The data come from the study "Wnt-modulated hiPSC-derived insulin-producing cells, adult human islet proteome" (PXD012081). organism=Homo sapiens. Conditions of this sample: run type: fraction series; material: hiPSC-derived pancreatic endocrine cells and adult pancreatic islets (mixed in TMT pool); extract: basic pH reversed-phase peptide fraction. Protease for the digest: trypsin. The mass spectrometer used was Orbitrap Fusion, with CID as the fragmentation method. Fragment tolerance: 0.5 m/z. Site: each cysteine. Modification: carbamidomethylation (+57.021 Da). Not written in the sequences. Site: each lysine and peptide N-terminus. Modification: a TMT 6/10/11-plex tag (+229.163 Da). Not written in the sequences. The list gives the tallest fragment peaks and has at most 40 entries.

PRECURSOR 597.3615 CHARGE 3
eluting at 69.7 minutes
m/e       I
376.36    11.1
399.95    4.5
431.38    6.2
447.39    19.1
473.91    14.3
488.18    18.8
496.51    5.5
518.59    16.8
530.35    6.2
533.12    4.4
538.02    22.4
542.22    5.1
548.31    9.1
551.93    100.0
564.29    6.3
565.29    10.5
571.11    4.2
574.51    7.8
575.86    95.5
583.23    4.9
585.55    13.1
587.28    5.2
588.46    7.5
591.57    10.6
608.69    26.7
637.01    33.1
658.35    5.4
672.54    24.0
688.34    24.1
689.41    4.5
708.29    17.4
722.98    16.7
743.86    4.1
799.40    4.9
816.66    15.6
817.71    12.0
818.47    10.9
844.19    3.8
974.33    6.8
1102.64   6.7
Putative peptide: RSPYAGLQLGAAK (confident, 99%)
Modifications: only the fixed ones | Calculated monoisotopic mass: 1789.0616 Da | Precursor mass error: +0.6 ppm | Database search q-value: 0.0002 | Taxon: Homo sapiens | Order not shown by the fragments: R1-G6
Peak assignments:
  376.36 y1
  431.38 b6++
  447.39 y2
  488.18 b7++
  518.59 y3
  551.93 b8++
  575.86 y4
  591.57 precursor-H2O+++
  608.69 b9++
  637.01 b10++
  672.54 b11++
  688.34 y5
  689.41 y5 iso1
  708.29 b12++
  816.66 y6
  1102.64 b8